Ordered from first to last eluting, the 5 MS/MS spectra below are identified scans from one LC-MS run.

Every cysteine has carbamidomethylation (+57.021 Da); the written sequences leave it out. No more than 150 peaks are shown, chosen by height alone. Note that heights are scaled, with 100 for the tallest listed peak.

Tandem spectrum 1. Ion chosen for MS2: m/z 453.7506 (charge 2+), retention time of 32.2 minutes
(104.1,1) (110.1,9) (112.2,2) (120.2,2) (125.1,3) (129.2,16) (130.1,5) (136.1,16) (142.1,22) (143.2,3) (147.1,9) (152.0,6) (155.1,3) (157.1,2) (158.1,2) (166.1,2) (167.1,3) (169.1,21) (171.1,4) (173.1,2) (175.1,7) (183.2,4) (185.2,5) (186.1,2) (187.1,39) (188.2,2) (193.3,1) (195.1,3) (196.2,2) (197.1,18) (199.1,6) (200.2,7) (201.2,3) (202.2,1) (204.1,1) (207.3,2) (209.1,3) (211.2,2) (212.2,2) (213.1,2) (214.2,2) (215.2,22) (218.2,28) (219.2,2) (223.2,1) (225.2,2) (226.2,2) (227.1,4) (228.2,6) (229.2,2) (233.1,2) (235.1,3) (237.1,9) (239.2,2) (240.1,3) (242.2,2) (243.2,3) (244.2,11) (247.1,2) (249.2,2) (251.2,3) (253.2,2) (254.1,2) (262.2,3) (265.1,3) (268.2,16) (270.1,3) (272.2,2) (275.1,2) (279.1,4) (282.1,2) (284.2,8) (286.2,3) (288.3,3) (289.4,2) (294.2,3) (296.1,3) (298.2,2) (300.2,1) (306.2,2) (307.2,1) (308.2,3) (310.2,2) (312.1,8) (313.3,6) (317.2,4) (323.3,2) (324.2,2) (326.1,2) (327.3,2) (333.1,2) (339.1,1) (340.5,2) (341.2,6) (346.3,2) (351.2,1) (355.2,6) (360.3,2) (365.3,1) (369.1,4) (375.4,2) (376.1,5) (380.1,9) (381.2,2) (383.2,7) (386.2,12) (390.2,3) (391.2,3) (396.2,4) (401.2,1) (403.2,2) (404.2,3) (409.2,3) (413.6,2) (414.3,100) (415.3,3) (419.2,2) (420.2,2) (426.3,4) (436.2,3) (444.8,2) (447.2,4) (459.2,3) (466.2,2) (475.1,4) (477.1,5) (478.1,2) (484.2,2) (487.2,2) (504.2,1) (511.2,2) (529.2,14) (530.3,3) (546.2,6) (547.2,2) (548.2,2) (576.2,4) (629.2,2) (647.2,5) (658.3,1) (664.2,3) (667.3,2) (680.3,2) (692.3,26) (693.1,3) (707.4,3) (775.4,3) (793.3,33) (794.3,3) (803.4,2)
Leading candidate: ITYDPVAK - 0.99
Theoretical neutral mass: 905.4858 Da | Error: +0.9 ppm | Share of listed intensity explained: 43% | Cleavages seen: 7 of 7 | Residues the ladder does not order: none
What each peak is:
- 129.2: y1-H2O
- 136.1: imm(Y)
- 147.1: y1
- 187.1: a2
- 197.1: b2-H2O
- 200.2: y2-H2O
- 215.2: b2
- 218.2: y2
- 317.2: y3
- 414.3: y4
- 415.3: y4 isotope
- 529.2: y5
- 530.3: y5 isotope
- 692.3: y6
- 693.1: y6 isotope
- 793.3: y7
- 794.3: y7 isotope

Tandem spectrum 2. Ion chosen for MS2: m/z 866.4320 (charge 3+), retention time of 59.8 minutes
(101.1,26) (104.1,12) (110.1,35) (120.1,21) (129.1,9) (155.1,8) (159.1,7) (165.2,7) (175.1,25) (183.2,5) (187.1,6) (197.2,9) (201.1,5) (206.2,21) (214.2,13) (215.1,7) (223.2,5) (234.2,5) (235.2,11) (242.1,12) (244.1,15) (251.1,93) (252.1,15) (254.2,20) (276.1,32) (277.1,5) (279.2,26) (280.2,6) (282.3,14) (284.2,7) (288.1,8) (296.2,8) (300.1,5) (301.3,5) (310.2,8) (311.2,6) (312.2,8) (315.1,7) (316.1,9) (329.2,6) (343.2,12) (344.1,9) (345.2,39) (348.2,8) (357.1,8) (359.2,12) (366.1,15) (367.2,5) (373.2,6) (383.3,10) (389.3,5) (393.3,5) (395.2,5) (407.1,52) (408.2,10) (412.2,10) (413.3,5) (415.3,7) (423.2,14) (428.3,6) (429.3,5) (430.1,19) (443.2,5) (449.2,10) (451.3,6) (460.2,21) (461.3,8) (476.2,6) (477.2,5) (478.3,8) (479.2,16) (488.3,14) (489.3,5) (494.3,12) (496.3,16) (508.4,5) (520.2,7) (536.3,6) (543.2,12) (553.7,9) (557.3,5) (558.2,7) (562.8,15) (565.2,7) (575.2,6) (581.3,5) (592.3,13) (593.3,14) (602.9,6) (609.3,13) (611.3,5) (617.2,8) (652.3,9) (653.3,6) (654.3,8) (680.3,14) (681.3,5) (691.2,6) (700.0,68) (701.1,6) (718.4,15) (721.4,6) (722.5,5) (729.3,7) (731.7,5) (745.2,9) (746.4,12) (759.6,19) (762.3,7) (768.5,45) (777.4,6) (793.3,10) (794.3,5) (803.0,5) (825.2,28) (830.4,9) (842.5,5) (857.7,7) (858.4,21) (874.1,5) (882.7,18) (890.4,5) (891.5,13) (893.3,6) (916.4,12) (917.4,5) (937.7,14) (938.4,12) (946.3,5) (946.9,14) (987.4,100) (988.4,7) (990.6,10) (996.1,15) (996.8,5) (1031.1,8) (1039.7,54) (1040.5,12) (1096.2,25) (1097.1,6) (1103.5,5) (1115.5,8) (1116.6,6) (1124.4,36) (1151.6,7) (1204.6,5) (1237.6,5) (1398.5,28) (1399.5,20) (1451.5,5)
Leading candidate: MFQLSVQDIHPGEQAGNKEEAIR - 0.99
Theoretical neutral mass: 2596.2704 Da | Error: +1.5 ppm | Share of listed intensity explained: 42% | Cleavages seen: 18 of 22 | Residues the ladder does not order: M1-F2, P11-E13, N17-K18
What each peak is:
- 104.1: imm(M)
- 110.1: imm(H)
- 120.1: imm(F)
- 175.1: y1
- 251.1: a2
- 279.2: b2
- 288.1: y2
- 359.2: y3
- 407.1: b3
- 408.2: b3 isotope
- 430.1: y7++
- 488.3: y4
- 489.3: y4 isotope
- 494.3: y9++
- 520.2: b4
- 617.2: y5
- 700.0: y13++
- 768.5: y14++
- 825.2: y15++
- 882.7: y16++
- 916.4: y8
- 917.4: y8 isotope
- 946.9: y17++
- 987.4: y9
- 988.4: y9 isotope
- 996.1: y18++
- 1039.7: y19++
- 1096.2: y20++
- 1115.5: y10
- 1116.6: y10 isotope
- 1398.5: y13
- 1399.5: y13 isotope

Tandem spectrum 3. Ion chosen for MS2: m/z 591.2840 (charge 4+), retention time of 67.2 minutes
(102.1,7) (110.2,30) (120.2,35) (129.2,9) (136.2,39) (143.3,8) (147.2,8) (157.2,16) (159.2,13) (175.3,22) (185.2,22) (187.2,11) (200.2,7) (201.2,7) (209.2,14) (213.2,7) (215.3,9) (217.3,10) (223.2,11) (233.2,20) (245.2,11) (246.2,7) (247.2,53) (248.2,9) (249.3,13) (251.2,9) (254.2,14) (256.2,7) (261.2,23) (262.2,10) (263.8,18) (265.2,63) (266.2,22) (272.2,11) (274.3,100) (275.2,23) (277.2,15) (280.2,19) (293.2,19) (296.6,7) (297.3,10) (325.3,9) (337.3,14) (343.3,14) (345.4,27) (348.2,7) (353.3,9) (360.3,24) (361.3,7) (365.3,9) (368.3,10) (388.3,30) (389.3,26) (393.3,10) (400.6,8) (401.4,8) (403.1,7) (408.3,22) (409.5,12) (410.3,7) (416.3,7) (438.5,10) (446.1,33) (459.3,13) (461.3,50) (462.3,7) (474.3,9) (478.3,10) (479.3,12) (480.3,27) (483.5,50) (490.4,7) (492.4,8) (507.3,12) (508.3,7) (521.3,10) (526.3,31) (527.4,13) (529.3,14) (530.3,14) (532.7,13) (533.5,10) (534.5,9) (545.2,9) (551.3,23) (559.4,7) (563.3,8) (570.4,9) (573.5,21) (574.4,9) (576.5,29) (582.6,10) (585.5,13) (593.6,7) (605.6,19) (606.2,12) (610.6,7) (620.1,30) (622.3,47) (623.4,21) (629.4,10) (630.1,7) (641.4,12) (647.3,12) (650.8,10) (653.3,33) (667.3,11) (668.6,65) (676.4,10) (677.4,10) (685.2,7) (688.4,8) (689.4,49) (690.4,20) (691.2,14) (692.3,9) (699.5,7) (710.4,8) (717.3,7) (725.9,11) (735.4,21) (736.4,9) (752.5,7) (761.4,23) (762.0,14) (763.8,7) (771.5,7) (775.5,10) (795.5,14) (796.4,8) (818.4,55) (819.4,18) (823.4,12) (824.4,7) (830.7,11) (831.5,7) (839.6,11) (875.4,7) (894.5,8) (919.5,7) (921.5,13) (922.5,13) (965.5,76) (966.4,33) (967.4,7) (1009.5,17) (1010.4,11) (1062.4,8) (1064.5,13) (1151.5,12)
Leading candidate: EYIAAHQVDPSSVFEYHDVR - 0.99
Theoretical neutral mass: 2361.1026 Da | Error: +1.8 ppm | Share of listed intensity explained: 41% | Cleavages seen: 15 of 19 | Protein's organism: Salmonella phage | Residues the ladder does not order: E1-Y2, A4-H6, H17-D18
What each peak is:
- 102.1: a1
- 110.2: imm(H)
- 120.2: imm(F)
- 136.2: imm(Y)
- 157.2: y1-H2O
- 175.3: y1
- 256.2: y2-H2O
- 265.2: a2
- 274.3: y2
- 293.2: b2
- 343.3: b6++
- 388.3: b3-H2O
- 446.1: y11+++
- 459.3: b4-H2O
- 483.5: y7++
- 526.3: y4
- 527.4: y4 isotope
- 530.3: b5-H2O
- 620.1: y10++
- 653.3: y17+++
- 667.3: b6-H2O
- 668.6: y11++
- 689.4: y5
- 690.4: y5 isotope
- 699.5: b13++
- 725.9: y12++
- 775.5: y13++
- 795.5: b7-H2O
- 818.4: y6
- 819.4: y6 isotope
- 839.6: y14++
- 894.5: b8-H2O
- 965.5: y7
- 966.4: y7 isotope
- 1064.5: y8
- 1151.5: y9

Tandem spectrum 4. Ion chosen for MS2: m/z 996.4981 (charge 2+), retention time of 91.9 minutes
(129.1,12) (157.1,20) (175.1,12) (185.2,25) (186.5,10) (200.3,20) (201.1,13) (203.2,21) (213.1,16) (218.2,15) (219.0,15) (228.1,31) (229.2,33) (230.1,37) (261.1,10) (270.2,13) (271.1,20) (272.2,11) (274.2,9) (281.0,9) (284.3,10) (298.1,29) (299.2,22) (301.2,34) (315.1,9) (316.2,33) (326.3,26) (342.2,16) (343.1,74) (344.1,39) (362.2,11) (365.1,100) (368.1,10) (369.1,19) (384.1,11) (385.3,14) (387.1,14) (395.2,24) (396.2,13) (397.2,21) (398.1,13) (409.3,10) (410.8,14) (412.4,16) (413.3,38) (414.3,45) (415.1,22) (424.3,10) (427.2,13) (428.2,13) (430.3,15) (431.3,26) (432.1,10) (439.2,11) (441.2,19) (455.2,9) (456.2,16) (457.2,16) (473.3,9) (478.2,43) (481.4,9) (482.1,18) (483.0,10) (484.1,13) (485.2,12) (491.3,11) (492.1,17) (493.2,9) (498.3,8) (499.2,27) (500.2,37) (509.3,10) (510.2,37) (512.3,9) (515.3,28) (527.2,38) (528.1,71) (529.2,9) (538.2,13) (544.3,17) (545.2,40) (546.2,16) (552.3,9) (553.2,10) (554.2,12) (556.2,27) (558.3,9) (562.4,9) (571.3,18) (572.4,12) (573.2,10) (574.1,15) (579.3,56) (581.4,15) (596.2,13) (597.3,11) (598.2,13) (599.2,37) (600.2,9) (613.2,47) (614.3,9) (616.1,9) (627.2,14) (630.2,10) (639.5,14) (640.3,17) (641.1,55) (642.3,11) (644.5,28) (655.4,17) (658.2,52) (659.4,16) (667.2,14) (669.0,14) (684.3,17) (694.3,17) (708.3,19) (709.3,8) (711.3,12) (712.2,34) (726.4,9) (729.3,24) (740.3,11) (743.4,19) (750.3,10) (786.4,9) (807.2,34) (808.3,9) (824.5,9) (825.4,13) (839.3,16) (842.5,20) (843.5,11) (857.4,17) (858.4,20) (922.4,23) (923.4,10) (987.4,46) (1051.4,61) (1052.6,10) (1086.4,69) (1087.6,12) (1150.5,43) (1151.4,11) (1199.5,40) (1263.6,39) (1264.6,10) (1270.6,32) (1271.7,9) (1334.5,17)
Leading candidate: SDLDNLALVEDVETIM[+15.9949]AK - 0.99
Theoretical neutral mass: 1990.9769 Da | Error: +2.4 ppm | Share of listed intensity explained: 31% | Cleavages seen: 13 of 17 | Protein's organism: Salmonella phage | Residues the ladder does not order: S1-D2, D4-N5, D11-V12, A17-K18
What each peak is:
- 175.1: a2
- 203.2: b2
- 218.2: y2
- 298.1: b3-H2O
- 316.2: b3
- 365.1: y3
- 478.2: y4
- 527.2: b5-H2O
- 528.1: b5-NH3
- 529.2: b5-NH3 isotope
- 545.2: b5
- 546.2: b5 isotope
- 579.3: y5
- 640.3: b6-H2O
- 658.2: b6
- 659.4: b6 isotope
- 708.3: y6
- 709.3: y6 isotope
- 711.3: b7-H2O
- 712.2: b7-NH3
- 729.3: b7
- 825.4: b8-NH3
- 842.5: b8
- 843.5: b8 isotope
- 922.4: y8
- 987.4: precursor-H2O++
- 1051.4: y9
- 1052.6: y9 isotope
- 1150.5: y10
- 1151.4: y10 isotope
- 1263.6: y11
- 1264.6: y11 isotope

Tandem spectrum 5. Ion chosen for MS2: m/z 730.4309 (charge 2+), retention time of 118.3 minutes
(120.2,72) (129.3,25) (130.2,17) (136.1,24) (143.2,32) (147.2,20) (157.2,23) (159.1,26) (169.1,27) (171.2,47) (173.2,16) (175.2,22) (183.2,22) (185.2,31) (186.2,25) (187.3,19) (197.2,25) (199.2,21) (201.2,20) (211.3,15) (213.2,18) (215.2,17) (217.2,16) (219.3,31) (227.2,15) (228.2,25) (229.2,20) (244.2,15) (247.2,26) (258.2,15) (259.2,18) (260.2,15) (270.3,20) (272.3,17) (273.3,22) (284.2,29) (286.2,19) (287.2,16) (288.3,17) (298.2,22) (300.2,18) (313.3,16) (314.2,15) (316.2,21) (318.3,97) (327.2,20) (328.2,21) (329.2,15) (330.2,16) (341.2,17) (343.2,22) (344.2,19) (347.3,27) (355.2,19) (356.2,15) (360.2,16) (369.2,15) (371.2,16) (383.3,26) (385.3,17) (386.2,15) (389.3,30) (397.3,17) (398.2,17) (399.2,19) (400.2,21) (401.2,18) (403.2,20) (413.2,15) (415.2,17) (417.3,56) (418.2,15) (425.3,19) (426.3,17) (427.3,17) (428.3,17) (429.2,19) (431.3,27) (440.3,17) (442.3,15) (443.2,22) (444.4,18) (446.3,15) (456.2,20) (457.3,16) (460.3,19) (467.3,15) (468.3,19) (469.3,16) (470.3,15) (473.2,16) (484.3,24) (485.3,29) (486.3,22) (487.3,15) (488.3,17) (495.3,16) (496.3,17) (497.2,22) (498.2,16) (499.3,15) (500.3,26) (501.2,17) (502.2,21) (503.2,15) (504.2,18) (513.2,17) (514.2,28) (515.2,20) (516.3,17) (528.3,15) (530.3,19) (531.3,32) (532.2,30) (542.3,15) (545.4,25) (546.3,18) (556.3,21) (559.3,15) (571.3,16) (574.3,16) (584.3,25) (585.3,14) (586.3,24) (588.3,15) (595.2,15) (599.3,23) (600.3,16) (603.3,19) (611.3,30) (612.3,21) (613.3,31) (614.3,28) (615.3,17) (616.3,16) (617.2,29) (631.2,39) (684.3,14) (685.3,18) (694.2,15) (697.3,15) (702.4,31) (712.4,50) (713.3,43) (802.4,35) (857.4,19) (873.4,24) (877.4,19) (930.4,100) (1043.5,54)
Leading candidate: AVFVLGAGVDAILSK - 0.99
Theoretical neutral mass: 1458.8446 Da | Error: +1.8 ppm | Share of listed intensity explained: 22% | Cleavages seen: 10 of 14 | Residues the ladder does not order: A1-V2, G8-D10, L13-S14
What each peak is:
- 120.2: imm(F)
- 143.2: a2
- 147.2: y1
- 171.2: b2
- 300.2: b3-H2O
- 318.3: b3
- 347.3: y3
- 399.2: b4-H2O
- 417.3: b4
- 418.2: b4 isotope
- 460.3: y4
- 502.2: a5
- 530.3: b5
- 531.3: y5
- 559.3: a6
- 697.3: b8-H2O
- 802.4: y8
- 873.4: y9
- 930.4: y10
- 1043.5: y11

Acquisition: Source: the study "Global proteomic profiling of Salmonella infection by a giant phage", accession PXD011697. Sample source (organism): Salmonella phage SPN3US. The study asks whether mass spectrometry can characterise the proteome of the giant Salmonella phage SPN3US during liquid infection of Salmonella Typhimurium. Cultures were infected with phage or mock-infected with buffer and sampled at several time points after infection. Whole-cell proteins were separated by SDS-PAGE and each lane was cut into slices for LC-MS/MS. The sample: material: cells; medium: M9CA medium with glucose. enzyme=trypsin. Recorded on Orbitrap Fusion Lumos. Fragment masses are of low resolution, good to about 0.5 m/z.